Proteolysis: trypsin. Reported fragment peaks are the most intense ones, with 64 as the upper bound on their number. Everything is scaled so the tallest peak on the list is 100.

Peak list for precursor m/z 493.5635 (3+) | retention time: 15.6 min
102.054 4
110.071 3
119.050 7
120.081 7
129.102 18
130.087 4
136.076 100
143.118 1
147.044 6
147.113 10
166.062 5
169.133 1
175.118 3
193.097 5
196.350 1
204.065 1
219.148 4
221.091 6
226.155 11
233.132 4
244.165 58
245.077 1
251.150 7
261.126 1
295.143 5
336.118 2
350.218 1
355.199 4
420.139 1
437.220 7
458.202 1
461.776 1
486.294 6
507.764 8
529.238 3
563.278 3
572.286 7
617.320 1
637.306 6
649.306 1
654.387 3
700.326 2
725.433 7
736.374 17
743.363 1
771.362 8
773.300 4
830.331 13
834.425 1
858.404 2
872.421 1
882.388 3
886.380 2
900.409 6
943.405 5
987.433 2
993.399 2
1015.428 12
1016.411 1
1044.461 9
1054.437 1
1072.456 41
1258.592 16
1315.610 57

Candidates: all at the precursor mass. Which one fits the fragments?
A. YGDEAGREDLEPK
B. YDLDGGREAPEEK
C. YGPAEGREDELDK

A; YGDEAGREDLEPK.

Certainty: confident
Peak annotations: 102.05 -> imm. E, 129.10 -> y1-H2O, 130.09 -> y1-NH3, 136.08 -> imm. Y, 147.11 -> y1, 193.10 -> a2, 221.09 -> b2, 226.16 -> y2-H2O, 244.17 -> y2, 245.08 -> internal DE, 336.12 -> b3, 355.20 -> y3-H2O, 458.20 -> internal GRED, 486.29 -> y4, 507.76 -> y9^2+, 563.28 -> y10-H2O^2+, 572.29 -> y10^2+, 649.31 -> y12-H2O^2+, 993.40 -> b9, 1258.59 -> y11, 1315.61 -> y12